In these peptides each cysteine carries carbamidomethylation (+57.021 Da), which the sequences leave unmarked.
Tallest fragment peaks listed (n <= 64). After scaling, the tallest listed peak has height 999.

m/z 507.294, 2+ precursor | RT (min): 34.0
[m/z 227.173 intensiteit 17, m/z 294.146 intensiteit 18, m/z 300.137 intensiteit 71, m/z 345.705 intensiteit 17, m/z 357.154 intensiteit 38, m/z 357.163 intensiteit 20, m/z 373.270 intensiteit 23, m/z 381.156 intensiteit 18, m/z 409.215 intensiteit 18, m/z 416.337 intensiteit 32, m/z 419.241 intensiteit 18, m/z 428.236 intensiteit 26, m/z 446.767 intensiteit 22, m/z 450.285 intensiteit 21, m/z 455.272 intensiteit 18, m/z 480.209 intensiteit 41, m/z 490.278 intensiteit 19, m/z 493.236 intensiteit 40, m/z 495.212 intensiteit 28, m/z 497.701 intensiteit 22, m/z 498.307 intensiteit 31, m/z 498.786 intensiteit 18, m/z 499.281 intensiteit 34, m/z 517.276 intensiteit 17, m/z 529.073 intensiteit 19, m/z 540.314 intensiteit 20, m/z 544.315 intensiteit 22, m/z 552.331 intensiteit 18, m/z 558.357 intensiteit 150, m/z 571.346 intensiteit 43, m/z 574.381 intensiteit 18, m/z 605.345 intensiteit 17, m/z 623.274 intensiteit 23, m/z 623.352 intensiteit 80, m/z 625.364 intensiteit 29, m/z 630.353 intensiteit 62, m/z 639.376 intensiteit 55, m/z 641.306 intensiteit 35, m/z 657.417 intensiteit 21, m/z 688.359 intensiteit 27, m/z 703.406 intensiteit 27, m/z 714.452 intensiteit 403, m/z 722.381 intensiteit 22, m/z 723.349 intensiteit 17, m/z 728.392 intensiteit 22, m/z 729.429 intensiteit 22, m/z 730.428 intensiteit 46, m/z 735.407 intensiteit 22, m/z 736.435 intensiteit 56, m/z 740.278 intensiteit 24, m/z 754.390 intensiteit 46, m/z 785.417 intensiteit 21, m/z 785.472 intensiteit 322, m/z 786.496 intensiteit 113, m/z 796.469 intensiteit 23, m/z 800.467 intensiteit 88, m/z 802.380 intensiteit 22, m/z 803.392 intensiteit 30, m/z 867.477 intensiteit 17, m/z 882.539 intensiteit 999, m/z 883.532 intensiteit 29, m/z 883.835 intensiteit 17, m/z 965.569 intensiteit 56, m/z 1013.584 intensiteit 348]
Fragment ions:
558.36 → y5
657.42 → y6
714.45 → y7
785.47 → y8
882.54 → y9
300.14 → b3
357.16 → b4
641.31 → b7
754.39 → b8
867.48 → b9
498.79 → precursor-NH3²⁺
1013.58 → precursor
227.17 → int. LI
Best hit: MPAGVGQLIK
ID confidence: almost certain, 99%
Also possible: none
Mods: none | Theoretical neutral mass: 1012.5739 Da | Intensity explained: 61% | Bond coverage: 8 of 9 | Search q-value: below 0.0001 | Measured neutral mass: 1012.573 Da | Order not shown by the fragments: G6-Q7

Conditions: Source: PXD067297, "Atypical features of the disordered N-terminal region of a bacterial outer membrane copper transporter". Source species: Caulobacter vibrioides NA1000. Sample details: strain: NA1000; medium: PYE. Protein cleavage by trypsin. Run on timsTOF Pro.